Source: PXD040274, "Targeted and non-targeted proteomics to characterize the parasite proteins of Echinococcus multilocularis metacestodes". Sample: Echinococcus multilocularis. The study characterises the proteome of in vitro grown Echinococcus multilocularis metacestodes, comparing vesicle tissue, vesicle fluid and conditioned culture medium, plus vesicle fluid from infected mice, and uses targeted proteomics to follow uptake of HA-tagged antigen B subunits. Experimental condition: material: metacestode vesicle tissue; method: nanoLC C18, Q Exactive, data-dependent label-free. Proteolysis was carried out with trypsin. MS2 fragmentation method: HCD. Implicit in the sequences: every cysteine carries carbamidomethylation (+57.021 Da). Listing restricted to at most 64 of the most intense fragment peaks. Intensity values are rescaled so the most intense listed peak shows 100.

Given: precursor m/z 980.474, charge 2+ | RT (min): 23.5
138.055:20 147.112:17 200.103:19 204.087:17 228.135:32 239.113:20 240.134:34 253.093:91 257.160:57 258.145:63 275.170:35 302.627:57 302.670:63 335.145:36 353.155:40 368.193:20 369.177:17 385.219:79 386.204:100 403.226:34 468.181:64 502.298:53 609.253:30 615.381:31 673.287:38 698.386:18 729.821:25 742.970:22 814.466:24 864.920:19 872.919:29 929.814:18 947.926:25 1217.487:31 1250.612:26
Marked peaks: 147.112: y1+ +K; 275.170: y2+ +Q; 403.226: y3+ +Q; 502.298: y4+ +V; 615.381: y5+ +L; 814.466: y7+ +AQ; 1250.612: y10+ +CEF; 872.919: y14++; 353.155: b3+ +SQH; 468.181: b4+ +D; 1217.487: b10+; 609.253: b10++; 673.287: b11++ +Q; 729.821: b12++ +L; 257.160: y2-H2O+; 258.145: y2-NH3+; 385.219: y3-H2O+; 386.204: y3-NH3+; 335.145: b3-H2O+; 200.103: int. AQ; 228.135: int. VQ; 253.093: int. HD
Interpretation: SQHDKNCEFAQLVQQK
Estimated confidence: 0.99
Other contenders: none
PTMs: only the fixed ones
Molecular formula: C82H130N26O28S
Bonds covered: 11 of 15
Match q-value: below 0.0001
Protein match: Syntaxin binding protein 1 (EmuJ_000380500, A0A068Y2M2)
Residues: 104-119